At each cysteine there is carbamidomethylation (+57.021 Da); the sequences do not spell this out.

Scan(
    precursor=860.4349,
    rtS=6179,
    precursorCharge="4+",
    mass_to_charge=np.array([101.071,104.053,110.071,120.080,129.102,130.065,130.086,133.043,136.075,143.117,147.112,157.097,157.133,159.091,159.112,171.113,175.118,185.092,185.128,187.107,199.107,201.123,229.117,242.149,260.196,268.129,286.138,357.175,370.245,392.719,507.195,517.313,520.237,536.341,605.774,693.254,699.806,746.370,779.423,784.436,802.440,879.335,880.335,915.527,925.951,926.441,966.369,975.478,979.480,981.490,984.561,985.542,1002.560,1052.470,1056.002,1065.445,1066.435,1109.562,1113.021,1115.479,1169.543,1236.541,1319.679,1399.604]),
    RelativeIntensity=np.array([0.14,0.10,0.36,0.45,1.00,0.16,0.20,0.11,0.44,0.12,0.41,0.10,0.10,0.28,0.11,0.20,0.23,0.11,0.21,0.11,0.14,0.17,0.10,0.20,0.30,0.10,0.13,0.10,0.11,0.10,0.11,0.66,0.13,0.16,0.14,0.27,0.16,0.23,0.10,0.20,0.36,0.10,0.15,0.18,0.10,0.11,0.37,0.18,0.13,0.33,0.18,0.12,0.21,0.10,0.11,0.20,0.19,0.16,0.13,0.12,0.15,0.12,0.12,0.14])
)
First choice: KGIAFPTSISVNNCVCHFSPLKSDQDYILK
Assignment confidence: 0.90
Mods: only the fixed ones
Precursor error: -0.2 ppm
Cleavages seen: 14 of 29
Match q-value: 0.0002
Organism: Mus musculus
Observed mass: 3437.710 Da
Ion assignments: {"101.071": "Imm-Q", "110.071": "Imm-H", "120.080": "Imm-F", "129.102": "y1-H2O", "130.086": "y1-NH3", "133.043": "Imm-C(cam)", "136.075": "Imm-Y", "143.117": "internal GI-CO", "147.112": "y1", "157.133": "internal IA-CO", "159.112": "internal SV-CO", "171.113": "internal GI", "185.128": "internal IA", "187.107": "internal SV", "199.107": "internal PT", "201.123": "internal SI", "242.149": "internal GIA", "260.196": "y2", "268.129": "internal PTS-H2O", "286.138": "internal PTS", "370.245": "b4", "392.719": "b8-H2O++", "517.313": "b5", "520.237": "internal QDYI", "536.341": "y4", "779.423": "y6", "784.436": "b8-H2O", "802.440": "b8", "915.527": "b9", "925.951": "y15++", "975.478": "y16++", "981.490": "y8", "984.561": "b10-H2O", "985.542": "b10-NH3", "1002.560": "b10", "1109.562": "y9", "1169.543": "y19++"}
Further peaks fit a co-eluting peptide: SPYNNRWYQMGIVSWGEGCDR, charge 3, m/z 859.05; its peaks: y1 175.118, b2 185.092, y4 507.195, y6 693.254, y7 879.335, y8 966.369

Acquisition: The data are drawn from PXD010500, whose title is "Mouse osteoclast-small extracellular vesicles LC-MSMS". Origin (species): Mus musculus. Sample details: strain: RAW264.7; material: small extracellular vesicles from maturing osteoclasts; treatment: RANKL 100 ng/mL and M-CSF 10 ng/mL; medium: alpha-MEM with 10% FBS; extract: 100,000 g pellet, tryptic digest. The peptides result from digestion with trypsin. MS/MS acquired on Q Exactive.